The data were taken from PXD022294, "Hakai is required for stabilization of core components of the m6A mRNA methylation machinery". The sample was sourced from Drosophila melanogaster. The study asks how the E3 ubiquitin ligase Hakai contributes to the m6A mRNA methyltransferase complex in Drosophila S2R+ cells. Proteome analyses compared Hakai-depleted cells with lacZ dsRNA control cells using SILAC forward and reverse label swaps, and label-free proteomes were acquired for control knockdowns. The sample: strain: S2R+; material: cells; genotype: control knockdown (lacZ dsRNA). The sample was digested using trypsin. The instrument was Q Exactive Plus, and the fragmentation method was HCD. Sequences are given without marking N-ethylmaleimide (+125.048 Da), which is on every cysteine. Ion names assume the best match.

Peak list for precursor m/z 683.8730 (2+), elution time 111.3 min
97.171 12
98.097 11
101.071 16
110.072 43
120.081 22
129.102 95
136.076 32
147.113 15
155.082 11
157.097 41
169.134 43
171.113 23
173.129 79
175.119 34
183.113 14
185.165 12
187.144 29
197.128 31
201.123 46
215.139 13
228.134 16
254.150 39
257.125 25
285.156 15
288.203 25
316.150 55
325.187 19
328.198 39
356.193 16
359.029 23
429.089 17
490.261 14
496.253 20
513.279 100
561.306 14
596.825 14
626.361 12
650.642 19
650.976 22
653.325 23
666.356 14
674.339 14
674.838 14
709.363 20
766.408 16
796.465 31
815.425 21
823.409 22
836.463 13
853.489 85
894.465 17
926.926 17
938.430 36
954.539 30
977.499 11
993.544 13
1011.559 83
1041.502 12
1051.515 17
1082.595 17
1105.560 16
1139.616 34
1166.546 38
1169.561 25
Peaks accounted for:
| m/z | ion |
|---|---|
| 129.102 | a2 |
| 157.097 | b2 |
| 175.119 | y1 |
| 228.134 | b3 |
| 257.125 | int(AGAG) |
| 285.156 | b4 |
| 328.198 | a5 |
| 356.193 | b5 |
| 496.253 | b7-18 |
| 513.279 | y5 |
| 561.306 | y13-18(2+) |
| 596.825 | y14-18(2+) |
| 626.361 | y6 |
| 666.356 | b9-18 |
| 796.465 | y8 |
| 836.463 | b11-18 |
| 853.489 | y9 |
| 954.539 | y10 |
| 993.544 | y11-18 |
| 1011.559 | y11 |
| 1082.595 | y12 |
| 1139.616 | y13 |
Candidates, best first:
1. GVAGAGTGLGLPSGPR (very strong, 99%)
Error: -3.7 ppm
Bond coverage: 10 of 15
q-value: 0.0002
Measured neutral mass: 1365.731 Da
Order not shown by the fragments: G1-V2, L9-G10, P12-P15